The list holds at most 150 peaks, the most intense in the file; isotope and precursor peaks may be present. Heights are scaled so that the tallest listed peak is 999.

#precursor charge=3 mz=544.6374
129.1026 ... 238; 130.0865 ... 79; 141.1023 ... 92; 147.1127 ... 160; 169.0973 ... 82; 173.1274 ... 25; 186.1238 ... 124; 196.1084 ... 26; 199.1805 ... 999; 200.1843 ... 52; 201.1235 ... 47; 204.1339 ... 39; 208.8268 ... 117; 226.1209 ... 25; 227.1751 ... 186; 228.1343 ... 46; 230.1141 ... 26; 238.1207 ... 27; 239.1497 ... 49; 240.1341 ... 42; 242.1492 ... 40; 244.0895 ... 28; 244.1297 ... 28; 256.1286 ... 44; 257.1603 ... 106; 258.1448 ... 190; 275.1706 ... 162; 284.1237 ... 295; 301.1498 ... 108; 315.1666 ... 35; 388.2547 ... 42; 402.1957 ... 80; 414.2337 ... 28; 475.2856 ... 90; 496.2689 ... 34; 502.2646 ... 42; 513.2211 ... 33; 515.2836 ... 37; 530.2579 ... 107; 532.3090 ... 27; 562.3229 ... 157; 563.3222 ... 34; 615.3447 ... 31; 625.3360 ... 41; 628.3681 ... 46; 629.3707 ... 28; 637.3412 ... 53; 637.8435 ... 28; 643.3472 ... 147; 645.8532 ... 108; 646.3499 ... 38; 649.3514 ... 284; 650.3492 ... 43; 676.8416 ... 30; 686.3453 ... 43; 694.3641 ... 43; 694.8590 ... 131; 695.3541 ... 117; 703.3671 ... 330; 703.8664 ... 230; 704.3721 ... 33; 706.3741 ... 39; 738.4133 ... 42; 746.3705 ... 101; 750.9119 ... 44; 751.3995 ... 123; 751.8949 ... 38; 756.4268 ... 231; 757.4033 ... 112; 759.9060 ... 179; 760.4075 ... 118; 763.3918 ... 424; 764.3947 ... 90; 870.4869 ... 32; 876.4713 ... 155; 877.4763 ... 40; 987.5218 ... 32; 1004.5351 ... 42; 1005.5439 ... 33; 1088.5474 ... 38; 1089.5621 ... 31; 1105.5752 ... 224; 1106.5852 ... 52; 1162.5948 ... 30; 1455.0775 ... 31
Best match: IIDK(cam)TQLNSSSLQK (likely)
Marked peaks: y1 147.1127, y2 275.1706, y3 388.2547, y4 475.2856, y5 562.3229, y6 649.3514, y7 763.3918, y8 876.4713, y9 1004.5351, y10 1105.5752, y11(2+) 645.8532, y12(2+) 703.3671, y13(2+) 759.9060, b2 227.1751, b5 628.3681, b6 756.4268, y1-18 129.1026, y1-17 130.0865, y2-18 257.1603, y2-17 258.1448, y7-17 746.3705, y10-17 1088.5474, y11-17(2+) 637.3412, y12-18(2+) 694.3641, y12-17(2+) 694.8590, y13-17(2+) 751.3995, b6-18 738.4133, a2 199.1805, SL-28 internal 173.1274, SL internal 201.1235, LN internal 228.1343, TQ internal 230.1141, QL internal 242.1492, DK(cam) internal 301.1498, LNS internal 315.1666, DK(cam)T internal 402.1957, IDK(cam) internal 414.2337, IDK(cam)T internal 515.2836, DK(cam)TQ internal 530.2579, a2 M+1 200.1843, y5 M+1 563.3222, b5 M+1 629.3707, y11-17(2+) M+1 637.8435, y11(2+) M+1 646.3499, y6 M+1 650.3492, y12-17(2+) M+1 695.3541, y12(2+) M+1 703.8664, y12(2+) M+2 704.3721, y13-17(2+) M+1 751.8949, y13(2+) M+1 760.4075, y7 M+1 764.3947, y8 M+1 877.4763, y9 M+1 1005.5439, y10 M+1 1106.5852

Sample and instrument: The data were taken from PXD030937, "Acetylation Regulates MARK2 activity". Species of origin: Homo sapiens. Experimental condition: strain: 293A; material: immunopurified MARK2 gel band from transfected cells; genotype: MARK2-K82R (kinase inactive) overexpression. The protein sample was treated with trypsin for digestion. Mass spectrometer Q Exactive HF, fragmentation HCD.